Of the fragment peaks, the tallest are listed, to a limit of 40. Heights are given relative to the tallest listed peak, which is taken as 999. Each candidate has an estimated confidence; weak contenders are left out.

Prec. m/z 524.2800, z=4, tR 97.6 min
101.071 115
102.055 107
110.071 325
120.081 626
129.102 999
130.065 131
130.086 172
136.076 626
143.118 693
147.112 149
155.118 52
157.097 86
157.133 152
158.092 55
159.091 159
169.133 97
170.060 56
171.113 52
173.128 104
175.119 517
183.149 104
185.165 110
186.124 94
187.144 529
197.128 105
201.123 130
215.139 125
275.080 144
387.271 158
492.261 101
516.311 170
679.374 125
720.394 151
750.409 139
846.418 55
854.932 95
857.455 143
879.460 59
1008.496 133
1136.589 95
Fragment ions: 175.119 is y1, 387.271 is y3, 516.311 is y4, 679.374 is y5, 750.409 is y6, 879.460 is y7, 1008.496 is y8, 1136.589 is y9, 854.932 is y14 2+, 171.113 is b2, 158.092 is y1-NH3, 846.418 is y14-NH3 2+, 143.118 is a2, 102.055 is immonium E, 136.076 is immonium Y
Putative peptide: GLTLNC[Carbamidomethyl]LGKKEEAYELVR picked at isotope +1 (leaning); or GLTLN[Deamidated]C[Carbamidomethyl]LGKKEEAYELVR (doubtful)
Deamidation and a 13C precursor both add about 1 Da.
Source protein: N-alpha-acetyltransferase 15, NatA auxiliary subunit (NAA15, Q9BXJ9)
Location: 53-70
Organism: Homo sapiens

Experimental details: Biological source: Homo sapiens. Sample details: material: fibroblast cells; treatment: interleukin 1-beta; extract: nuclear protein fraction; method: data-dependent LC-MS/MS, Q Exactive, label-free. Proteolysis: trypsin. Which fragmentation method? HCD.